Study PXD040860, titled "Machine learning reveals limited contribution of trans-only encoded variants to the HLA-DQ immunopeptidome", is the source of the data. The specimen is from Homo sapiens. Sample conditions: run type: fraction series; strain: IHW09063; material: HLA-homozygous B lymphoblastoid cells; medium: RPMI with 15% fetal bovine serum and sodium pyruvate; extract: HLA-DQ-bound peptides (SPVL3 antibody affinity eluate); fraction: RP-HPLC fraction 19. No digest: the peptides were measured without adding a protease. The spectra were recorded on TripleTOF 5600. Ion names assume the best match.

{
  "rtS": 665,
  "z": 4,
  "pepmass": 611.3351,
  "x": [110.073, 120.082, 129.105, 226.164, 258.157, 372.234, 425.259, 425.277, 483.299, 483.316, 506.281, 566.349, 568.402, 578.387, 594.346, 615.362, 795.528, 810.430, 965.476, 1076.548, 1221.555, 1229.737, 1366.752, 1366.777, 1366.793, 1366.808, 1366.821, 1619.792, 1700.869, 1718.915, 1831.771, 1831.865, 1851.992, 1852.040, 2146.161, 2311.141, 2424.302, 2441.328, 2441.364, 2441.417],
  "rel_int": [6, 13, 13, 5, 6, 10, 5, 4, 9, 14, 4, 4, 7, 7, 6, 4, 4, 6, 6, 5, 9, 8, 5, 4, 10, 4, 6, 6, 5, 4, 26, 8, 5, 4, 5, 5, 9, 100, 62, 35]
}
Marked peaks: {"120.082": "Imm-F", "483.299": "b4", "1229.737": "b10", "578.387": "b5-18", "258.157": "b2", "110.073": "Imm-H", "810.430": "y14^2", "1619.792": "y14", "1700.869": "y15-18", "2311.141": "b20", "2146.161": "b19-18", "1076.548": "y10", "615.362": "b10^2", "1718.915": "y15", "1366.777": "b11", "506.281": "int VYSR"}
Matches:
1. RTPKIQVYSRHPAENGKSNFL (confidence 0.90)
PTMs: none
Theoretical neutral mass: 2441.2928 Da
Mass error: +7.6 ppm
Bond coverage: 7 of 20
Protein's organism: Homo sapiens
Order not shown by the fragments: R1-T2, P3-K4, I5-Q6, Y8-R10, P12-F20